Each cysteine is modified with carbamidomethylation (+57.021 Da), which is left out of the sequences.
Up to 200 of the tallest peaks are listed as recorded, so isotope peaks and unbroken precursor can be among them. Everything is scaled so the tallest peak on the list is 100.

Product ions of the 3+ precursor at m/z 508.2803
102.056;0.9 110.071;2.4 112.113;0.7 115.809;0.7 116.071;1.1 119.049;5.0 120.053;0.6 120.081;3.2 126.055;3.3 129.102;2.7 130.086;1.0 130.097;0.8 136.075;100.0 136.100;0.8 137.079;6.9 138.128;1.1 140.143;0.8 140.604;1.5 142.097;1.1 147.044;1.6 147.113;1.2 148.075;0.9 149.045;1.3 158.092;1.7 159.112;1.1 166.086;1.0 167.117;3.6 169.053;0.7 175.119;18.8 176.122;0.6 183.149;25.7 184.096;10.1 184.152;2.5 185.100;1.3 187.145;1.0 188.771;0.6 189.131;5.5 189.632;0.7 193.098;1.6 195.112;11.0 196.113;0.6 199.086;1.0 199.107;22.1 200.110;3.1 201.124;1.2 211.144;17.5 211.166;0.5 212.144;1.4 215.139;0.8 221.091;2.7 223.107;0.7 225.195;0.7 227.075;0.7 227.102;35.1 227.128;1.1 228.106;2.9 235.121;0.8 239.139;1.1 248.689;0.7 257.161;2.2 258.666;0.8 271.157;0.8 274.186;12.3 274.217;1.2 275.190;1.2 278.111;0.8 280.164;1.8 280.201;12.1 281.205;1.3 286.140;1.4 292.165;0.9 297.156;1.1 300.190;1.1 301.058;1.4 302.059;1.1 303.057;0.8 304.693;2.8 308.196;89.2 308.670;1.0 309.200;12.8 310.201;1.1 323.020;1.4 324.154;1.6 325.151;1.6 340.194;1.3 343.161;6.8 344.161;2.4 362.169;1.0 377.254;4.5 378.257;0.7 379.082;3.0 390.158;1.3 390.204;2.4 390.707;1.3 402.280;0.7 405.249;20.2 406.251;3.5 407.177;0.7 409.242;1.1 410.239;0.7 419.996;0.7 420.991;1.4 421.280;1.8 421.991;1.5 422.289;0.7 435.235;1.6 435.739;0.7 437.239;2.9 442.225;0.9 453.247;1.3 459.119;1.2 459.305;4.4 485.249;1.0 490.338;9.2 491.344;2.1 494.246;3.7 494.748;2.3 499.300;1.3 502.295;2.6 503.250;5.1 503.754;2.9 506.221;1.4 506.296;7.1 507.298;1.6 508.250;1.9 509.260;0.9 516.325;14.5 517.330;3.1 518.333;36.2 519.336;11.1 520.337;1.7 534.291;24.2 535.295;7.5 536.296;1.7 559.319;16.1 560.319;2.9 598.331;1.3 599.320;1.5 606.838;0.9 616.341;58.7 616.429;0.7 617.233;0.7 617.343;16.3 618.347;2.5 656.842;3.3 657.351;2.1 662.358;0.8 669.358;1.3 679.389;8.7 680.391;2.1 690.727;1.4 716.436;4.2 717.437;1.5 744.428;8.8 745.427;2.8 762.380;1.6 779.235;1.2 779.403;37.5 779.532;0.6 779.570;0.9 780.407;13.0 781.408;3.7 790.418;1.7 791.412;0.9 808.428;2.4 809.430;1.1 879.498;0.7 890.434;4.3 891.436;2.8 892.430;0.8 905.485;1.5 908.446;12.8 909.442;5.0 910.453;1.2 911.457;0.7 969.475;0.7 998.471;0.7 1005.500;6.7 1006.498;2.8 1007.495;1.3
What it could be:
1. PLPPLPEYGGK(succ)VR [high, 90%]
Molecular formula: C71H111N17O20
Error: -0.0 ppm
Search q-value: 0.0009
Order not shown by the fragments: P1-L2
Ions assigned: E immonium (102.056); Y immonium (136.075); Y immonium isotope (137.079); y1-NH3 (158.092); internal PP-CO (167.117); y1 (175.119); y1 isotope (176.122); a2 (183.149); a2 isotope (184.152); internal YG-CO (193.098); internal PP (195.112); internal PP isotope (196.113); internal PE-CO (199.107); internal PE-CO isotope (200.110); b2 (211.144); internal YG (221.091); internal PE (227.102); internal PE isotope (228.106); y2-NH3 (257.161); y2 (274.186); y2 isotope (275.190); internal YGG (278.111); y4++ (280.164); a3 (280.201); a3 isotope (281.205); internal GK(succ) (286.140); b3 (308.196); b3 isotope (309.200); b3 2nd isotope (310.201); internal GGK(succ) (343.161); internal GGK(succ) isotope (344.161); a4 (377.254); a4 isotope (378.257); y6++ (390.204); y6++ isotope (390.707); b4 (405.249); b4 isotope (406.251); internal LPPL (421.280); internal PLPE (437.239); a5 (490.338); a5 isotope (491.344); y8-H2O++ (494.246); y8-H2O++ isotope (494.748); y3 (502.295); y8++ (503.250); y8++ isotope (503.754); internal YGGK(succ) (506.221); b5 (518.333); b5 isotope (519.336); b5 2nd isotope (520.337); internal PPLPE (534.291); internal PPLPE isotope (535.295); internal PPLPE 2nd isotope (536.296); y4 (559.319); y4 isotope (560.319); y5 (616.341); y5 isotope (617.343); y5 2nd isotope (618.347); y11++ (656.842); a7 (716.436); a7 isotope (717.437); b7 (744.428); b7 isotope (745.427); y6-NH3 (762.380); y6 (779.403); y6 isotope (780.407); y6 2nd isotope (781.408); y7-H2O (890.434); y7-H2O isotope (891.436); y7 (908.446); y7 isotope (909.442); y7 2nd isotope (910.453); y7 3rd isotope (911.457); y8 (1005.500); y8 isotope (1006.498); y8 2nd isotope (1007.495)

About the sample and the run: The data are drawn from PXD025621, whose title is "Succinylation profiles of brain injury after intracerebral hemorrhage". Sample: Mus musculus. Digestion: trypsin. These are HCD spectra acquired on Q Exactive HF.